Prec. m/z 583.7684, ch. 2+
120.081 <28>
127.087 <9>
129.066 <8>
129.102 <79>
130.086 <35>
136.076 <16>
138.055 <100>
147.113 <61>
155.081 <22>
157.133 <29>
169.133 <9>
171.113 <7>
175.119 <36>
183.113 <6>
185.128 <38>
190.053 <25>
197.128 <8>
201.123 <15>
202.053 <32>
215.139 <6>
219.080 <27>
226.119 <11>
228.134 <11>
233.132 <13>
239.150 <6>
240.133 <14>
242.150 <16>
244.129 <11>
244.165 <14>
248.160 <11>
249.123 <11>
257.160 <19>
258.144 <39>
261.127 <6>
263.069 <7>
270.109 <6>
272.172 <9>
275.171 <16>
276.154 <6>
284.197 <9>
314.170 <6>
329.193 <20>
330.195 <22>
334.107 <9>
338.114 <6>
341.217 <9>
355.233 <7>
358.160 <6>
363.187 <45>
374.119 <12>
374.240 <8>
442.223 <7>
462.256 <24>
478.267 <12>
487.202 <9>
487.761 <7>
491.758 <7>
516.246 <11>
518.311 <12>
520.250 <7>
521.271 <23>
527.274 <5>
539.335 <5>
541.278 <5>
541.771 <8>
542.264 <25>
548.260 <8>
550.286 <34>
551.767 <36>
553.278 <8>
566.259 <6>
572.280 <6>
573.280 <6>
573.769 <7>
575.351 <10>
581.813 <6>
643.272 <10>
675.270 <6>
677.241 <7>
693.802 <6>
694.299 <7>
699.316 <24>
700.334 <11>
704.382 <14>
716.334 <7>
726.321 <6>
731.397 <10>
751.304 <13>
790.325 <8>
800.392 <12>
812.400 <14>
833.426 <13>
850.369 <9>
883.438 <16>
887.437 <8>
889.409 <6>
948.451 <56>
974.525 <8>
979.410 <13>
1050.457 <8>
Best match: AM(+15.99)DEEIVSEK [high, 99%]
Modified residues: oxidation on M2 | Intensity explained: 31% | Bonds covered: 7 of 9 | Neutral mass: 1165.522 Da
Fragment assignments:
| m/z | ion |
|---|---|
| 129.102 | y1-H2O |
| 130.086 | y1-NH3 |
| 147.113 | y1 |
| 155.081 | b2-CH4SO |
| 219.080 | b2 |
| 258.144 | y2-H2O |
| 270.109 | b3-CH4SO |
| 276.154 | y2 |
| 334.107 | b3 |
| 363.187 | y3 |
| 374.119 | int DEE |
| 462.256 | y4 |
| 487.202 | int DEEI |
| 551.767 | prec-CH4SO 2+ |
| 704.382 | y6 |
| 833.426 | y7 |
| 948.451 | y8 |

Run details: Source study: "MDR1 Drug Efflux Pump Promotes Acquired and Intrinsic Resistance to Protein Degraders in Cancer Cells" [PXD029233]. The sample comes from Homo sapiens. Sample conditions: strain: SUM159; material: cancer cells; resistance: MZ1-resistant; extract: total proteome. Digestion was done with trypsin. How were the ions fragmented? By HCD.